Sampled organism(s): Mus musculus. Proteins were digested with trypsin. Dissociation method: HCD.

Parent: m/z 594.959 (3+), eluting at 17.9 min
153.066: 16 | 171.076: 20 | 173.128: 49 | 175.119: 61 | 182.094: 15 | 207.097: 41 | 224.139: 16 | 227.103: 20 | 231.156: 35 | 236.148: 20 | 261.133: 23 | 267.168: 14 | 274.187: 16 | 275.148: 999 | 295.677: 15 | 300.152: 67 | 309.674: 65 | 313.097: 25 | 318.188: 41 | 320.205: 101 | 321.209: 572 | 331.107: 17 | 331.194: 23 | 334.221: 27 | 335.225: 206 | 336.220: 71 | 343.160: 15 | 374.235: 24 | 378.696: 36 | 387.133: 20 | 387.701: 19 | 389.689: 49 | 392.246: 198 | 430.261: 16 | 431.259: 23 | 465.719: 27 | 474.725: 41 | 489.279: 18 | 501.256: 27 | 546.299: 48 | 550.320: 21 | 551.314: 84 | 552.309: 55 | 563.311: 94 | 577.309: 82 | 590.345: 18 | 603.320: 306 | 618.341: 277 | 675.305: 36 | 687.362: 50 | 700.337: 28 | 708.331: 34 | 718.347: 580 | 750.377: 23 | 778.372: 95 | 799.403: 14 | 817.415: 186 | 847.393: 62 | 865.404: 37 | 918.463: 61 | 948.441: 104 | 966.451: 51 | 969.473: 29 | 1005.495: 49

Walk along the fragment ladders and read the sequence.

The precursor ion (m/z 594.959, charge 3+) has a neutral mass of 1781.855 Da.

We read the y series from the C-terminus, starting from water plus a proton (19.018):
y1 175.119: +156.101 = R
y2 274.187: +99.068 = V
y4 489.279: +215.092 = a gap, perhaps N + T, or Q + S
y5 546.299: +57.020 = G
y6 603.320: +57.021 = G
y7 718.347: +115.027 = D
y8 817.415: +99.068 = V
y9 918.463: +101.048 = T
y10 1005.495: +87.032 = S
MH+ - last y ion: 777.37 = a gap of unknown composition

Reading from the N-terminal end, the b series starts at a proton (1.007):
b1 392.246: +391.239 = S with the terminal +304.21
b3 618.341: +226.095 = a gap, perhaps E + P
b4 778.372: +160.031 = C(+57.02)
b5 865.404: +87.032 = S
b6 966.451: +101.047 = T

So far the sequence reads (tmtpro)-S[226.095]C(cam)STVDGG[215.092]VR, with masses in place of the unread parts.

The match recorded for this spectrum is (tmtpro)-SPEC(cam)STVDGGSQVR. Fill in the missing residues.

The gap of 226.095 is PE, calculated 226.095.
The gap of 215.092 is SQ, calculated 215.091.
Calculated mass 1781.854 Da; observed 1781.855 Da.

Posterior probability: 0.99
Peak labels: 175.119 y1, 274.187 y2, 489.279 y4, 546.299 y5, 603.320 y6, 718.347 y7, 817.415 y8, 918.463 y9, 1005.495 y10, 392.246 b1, 618.341 b3, 778.372 b4, 865.404 b5, 966.451 b6, 700.337 y7-H2O, 799.403 y8-H2O, 847.393 b5-H2O, 948.441 b6-H2O, 590.345 a3, 750.377 a4, 227.103 int. PE, 387.133 int. PEC(cam)